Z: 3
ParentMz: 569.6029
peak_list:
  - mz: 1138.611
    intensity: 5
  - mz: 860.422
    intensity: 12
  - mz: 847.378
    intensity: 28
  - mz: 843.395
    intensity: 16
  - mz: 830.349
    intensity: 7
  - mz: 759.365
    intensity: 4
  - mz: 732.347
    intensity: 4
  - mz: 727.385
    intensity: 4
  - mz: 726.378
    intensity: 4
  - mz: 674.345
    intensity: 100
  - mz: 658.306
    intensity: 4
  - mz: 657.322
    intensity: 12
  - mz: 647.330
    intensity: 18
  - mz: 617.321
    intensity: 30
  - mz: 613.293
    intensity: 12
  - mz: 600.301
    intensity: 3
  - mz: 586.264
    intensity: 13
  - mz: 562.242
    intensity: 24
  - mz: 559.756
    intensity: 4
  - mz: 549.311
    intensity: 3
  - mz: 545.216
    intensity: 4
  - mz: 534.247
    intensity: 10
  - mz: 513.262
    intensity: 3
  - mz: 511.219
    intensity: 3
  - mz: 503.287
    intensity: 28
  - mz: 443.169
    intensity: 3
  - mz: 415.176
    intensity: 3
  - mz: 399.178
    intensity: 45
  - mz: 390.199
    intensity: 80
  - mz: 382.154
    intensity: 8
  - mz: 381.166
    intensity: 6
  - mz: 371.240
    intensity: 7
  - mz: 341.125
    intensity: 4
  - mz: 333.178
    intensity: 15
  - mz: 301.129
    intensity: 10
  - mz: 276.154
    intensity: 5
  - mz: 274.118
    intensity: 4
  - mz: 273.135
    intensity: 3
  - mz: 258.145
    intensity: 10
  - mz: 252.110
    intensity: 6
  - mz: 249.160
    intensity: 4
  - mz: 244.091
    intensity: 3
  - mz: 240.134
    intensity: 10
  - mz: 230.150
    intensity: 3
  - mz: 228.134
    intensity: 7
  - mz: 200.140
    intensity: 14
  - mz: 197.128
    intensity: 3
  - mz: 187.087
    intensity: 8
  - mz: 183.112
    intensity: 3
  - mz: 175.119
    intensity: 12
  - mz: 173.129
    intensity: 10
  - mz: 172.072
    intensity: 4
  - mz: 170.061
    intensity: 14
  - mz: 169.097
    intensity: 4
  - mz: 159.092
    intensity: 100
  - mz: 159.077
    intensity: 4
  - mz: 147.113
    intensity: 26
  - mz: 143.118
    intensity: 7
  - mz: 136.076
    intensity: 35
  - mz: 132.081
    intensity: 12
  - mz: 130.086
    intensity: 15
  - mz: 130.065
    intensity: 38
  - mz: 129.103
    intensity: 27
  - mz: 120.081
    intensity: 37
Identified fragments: 674.345 is y7 | 159.092 is imm. W | 390.199 is y4 | 399.178 is b3 | 130.065 is y2-17^2 | 120.081 is imm. F | 136.076 is imm. Y | 617.321 is y6 | 503.287 is y5 | 847.378 is b7 | 129.103 is y1-18 | 147.113 is y1 | 562.242 is b4 | 843.395 is y8-17 | 333.178 is y3 | 130.086 is y1-17 | 200.140 is internal-NI-28 | 657.322 is b5-18 | 860.422 is y8 | 258.145 is y2-18 | 301.129 is internal-HY | 534.247 is a4 | 187.087 is y4-17^2 | 382.154 is b3-17 | 830.349 is b7-17 | 228.134 is internal-NI | 252.110 is internal-NH | 381.166 is b3-18 | 276.154 is y2 | 658.306 is b5-17 | 732.347 is b6 | 172.072 is internal-GN | 545.216 is b4-17 | 415.176 is internal-NHY | 273.135 is internal-HY-28 | 600.301 is y6-17 | 244.091 is internal-GGE
What it could be:
#1 FNHYLGDWGNIGGEK 0.99
Calculated mass: 1705.7849 Da
Matched intensity: 82%
Backbone bonds with an ion: 11 of 14
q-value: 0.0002
From protein: Cytochrome b-c1 complex subunit 8 (BJF96_g2642, A0A2J8FS22)
Location: 18-32
Taxon: Verticillium dahliae
Measured neutral mass: 1705.787 Da

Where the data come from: The sample was taken from Verticillium dahliae JR2. The sample: strain: JR2; material: mycelium; medium: simulated xylem medium; time: 2 days; extract: GFP pull-down eluate. Cleavage enzyme: trypsin. Source instrument: Q Exactive HF. Processing: isotope clusters collapsed and converted to charge 1; other peaks left as measured.